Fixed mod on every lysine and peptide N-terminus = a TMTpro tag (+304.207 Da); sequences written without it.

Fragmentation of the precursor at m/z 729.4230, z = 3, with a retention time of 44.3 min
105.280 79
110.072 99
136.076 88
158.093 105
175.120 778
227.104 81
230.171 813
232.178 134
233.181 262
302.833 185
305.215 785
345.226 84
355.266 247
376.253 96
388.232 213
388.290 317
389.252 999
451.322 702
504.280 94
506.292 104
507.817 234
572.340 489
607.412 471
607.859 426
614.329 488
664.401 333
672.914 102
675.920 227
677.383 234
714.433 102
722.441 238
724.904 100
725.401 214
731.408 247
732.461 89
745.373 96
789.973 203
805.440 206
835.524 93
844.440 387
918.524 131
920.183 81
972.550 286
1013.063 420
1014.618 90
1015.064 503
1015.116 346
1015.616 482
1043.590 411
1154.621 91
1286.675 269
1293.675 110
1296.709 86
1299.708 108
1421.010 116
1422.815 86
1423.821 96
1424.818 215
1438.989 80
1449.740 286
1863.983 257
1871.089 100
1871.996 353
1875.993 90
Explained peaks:
* 175.120 = y1 +R
* 389.252 = y3 +TI
* 504.280 = y4 +D
* 731.408 = y6 +IN
* 972.550 = y8 +LQ
* 1043.590 = y9 +A
* 1286.675 = y11 +NE
* 1449.740 = y12 +Y
* 507.817 = b3^2 +KYN
* 572.340 = b4^2 +E
* 607.859 = b5^2 +A
* 664.401 = b6^2 +L
* 158.093 = y1-NH3
* 1154.621 = y10-H2O
* 136.076 = immonium Y
* 305.215 = whole tag
Interpretation: KYNEALQINDTIR [high]
Calculated mass: 2185.2352 Da | Precursor error: +5.5 ppm | Intensity explained: 36% | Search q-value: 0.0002 | Protein: Interferon-induced helicase C domain-containing protein 1 (Ifih1, Q8R5F7) | Residues: 607-619 | Precursor neutral mass: 2185.247 Da

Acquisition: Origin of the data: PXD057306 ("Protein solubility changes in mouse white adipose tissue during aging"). Derived from Mus musculus. Conditions of this sample: run type: fraction series; material: white adipose tissue; fraction: basic pH reverse phase fraction 34. The protein sample was treated with trypsin for digestion. Fragment spectra were generated by HCD and measured on Q Exactive HF.